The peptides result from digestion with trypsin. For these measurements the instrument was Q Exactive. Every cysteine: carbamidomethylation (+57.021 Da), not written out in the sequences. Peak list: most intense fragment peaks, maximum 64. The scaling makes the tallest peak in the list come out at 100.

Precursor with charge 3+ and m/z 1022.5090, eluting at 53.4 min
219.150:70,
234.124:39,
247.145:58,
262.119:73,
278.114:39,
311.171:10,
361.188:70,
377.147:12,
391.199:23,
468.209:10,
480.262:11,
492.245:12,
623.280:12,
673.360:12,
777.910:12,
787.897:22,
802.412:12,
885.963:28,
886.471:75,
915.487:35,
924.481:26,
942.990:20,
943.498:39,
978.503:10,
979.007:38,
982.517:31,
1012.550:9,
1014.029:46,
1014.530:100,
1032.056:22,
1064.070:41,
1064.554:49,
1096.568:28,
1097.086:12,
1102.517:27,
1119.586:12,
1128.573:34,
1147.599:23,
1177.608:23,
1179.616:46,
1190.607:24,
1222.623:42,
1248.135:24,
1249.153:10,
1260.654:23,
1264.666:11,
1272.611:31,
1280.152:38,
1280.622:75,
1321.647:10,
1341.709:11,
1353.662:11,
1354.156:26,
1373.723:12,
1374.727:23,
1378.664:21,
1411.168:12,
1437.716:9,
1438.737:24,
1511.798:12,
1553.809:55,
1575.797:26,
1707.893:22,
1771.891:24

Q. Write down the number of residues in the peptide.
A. Length: 26 residues.

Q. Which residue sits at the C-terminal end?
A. Arginine, R.

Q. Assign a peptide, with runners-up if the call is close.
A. VFNFDTSEVAANPVHLM[Oxidation]YVLEQQIER 99%

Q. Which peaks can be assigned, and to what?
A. {"219.15": "a2", "247.15": "b2", "311.17": "int(NPV)", "361.19": "b3", "377.15": "int(NFD)", "623.28": "b5", "673.36": "y5", "787.90": "y12^2+", "802.41": "y6", "885.96": "y14^2+", "915.49": "y7", "942.99": "y15^2+", "943.50": "y15^2+ isotope", "978.50": "y16^2+", "1014.03": "y17^2+", "1014.53": "y17^2+ isotope", "1119.59": "y19-17^2+", "1177.61": "y9", "1260.65": "y10-64", "1437.72": "y11"}